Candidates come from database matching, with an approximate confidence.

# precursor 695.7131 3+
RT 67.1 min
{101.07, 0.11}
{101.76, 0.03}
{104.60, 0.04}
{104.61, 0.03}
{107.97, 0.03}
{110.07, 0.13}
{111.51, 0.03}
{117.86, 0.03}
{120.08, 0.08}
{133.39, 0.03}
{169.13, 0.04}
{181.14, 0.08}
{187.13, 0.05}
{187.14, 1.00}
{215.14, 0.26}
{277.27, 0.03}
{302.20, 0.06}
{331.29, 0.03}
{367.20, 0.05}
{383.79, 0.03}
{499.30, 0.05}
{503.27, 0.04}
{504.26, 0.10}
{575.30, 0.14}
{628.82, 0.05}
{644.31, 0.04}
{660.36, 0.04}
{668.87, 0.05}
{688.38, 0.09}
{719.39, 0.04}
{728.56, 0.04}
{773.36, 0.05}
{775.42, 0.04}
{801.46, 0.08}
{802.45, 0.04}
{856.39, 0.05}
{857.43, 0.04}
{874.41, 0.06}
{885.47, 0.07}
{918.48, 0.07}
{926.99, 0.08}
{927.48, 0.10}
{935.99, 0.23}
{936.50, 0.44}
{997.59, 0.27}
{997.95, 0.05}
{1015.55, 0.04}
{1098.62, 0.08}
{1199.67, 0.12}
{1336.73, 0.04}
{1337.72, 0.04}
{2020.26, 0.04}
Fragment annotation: 181.14 [y1 +R[Label:13C(6)]] | 367.20 [y3 +GE] | 504.26 [y4 +H] | 575.30 [y5 +A] | 688.38 [y6 +L] | 801.46 [y7 +L] | 997.59 [y9 +PV] | 499.30 [y9++] | 1098.62 [y10 +T] | 1199.67 [y11 +T] | 1336.73 [y12 +H] | 668.87 [y12++] | 719.39 [y13++ +T] | 885.47 [y16++ +GFQ] | 935.99 [y17++ +T] | 215.14 [b2 +TI] | 660.36 [y12-NH3++] | 926.99 [y17-H2O++] | 927.48 [y17-NH3++] | 187.14 [a2] | 101.07 [immonium Q] | 110.07 [immonium H] | 120.08 [immonium F]
Suggested sequence: TITGFQTHTTPVLLAHGER[Label:13C(6)]
Match confidence: confident, 99%
Modifications: a heavy SILAC label on R19
Molecular formula: C86[13C]6H147N27O28
Monoisotopic mass: 2084.1110 Da
Mass error: +3.1 ppm
Intensity explained: 68%
Bonds covered: 13 of 18
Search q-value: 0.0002
Protein: 26S proteasome non-ATPase regulatory subunit 2 (PSMD2, Q13200)
Location: 861-879
Species: Homo sapiens

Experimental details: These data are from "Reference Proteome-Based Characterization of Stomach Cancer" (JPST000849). Organism: Homo sapiens. Sample details: strain: SNU-1; material: cells; health: stomach cancer; fraction: fraction 7. The proteins had been digested by trypsin. Which instrument and fragmentation? Q Exactive and HCD.